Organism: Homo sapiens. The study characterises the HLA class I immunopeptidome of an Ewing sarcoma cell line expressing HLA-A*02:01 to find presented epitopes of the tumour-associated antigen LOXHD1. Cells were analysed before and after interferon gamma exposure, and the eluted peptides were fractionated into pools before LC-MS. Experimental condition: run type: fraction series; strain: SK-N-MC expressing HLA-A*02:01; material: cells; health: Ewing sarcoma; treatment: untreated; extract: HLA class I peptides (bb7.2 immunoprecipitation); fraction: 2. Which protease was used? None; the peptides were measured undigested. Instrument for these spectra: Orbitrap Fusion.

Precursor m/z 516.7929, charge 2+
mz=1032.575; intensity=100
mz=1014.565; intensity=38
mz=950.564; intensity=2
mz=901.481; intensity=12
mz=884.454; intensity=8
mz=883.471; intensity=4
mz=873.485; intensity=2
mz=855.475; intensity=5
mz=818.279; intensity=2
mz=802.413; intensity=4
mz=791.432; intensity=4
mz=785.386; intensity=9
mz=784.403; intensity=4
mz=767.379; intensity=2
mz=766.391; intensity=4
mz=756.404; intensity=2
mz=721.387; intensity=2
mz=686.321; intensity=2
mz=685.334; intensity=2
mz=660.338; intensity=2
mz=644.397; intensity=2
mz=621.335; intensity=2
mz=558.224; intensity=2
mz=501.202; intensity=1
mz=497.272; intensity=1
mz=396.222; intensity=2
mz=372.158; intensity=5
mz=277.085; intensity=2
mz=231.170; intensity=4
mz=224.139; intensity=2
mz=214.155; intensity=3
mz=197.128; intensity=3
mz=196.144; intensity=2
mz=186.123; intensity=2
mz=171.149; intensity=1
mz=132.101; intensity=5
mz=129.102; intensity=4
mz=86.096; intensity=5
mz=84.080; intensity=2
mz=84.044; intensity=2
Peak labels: 84.044 = imm. E-18; 84.080 = imm. K-17; 86.096 = imm. L/I; 132.101 = y1; 214.155 = a2; 224.139 = b2-18; 231.170 = y2; 372.158 = b3-17; 396.222 = y7^2+; 501.202 = b4-17; 558.224 = b5-17; 644.397 = y6; 685.334 = b6-18; 686.321 = b6-17; 784.403 = b7-18; 785.386 = b7-17; 791.432 = y7; 802.413 = b7; 873.485 = a8; 883.471 = b8-18; 884.454 = b8-17; 901.481 = b8; 1032.575 = precursor
Peptide: QLM(ox)EGKVVL (confidence 99%)
Mods: oxidation on M3 | Elemental formula: C45H81N11O14S | Theoretical neutral mass: 1031.5685 Da | Matched intensity: 71% | Backbone bonds with an ion: 4 of 8 | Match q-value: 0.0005 | Protein match: Small subunit processome component 20 homolog (UTP20, O75691) | Organism: Homo sapiens | Precursor neutral mass: 1031.571 Da | Order not shown by the fragments: Q1-L2, E4-V7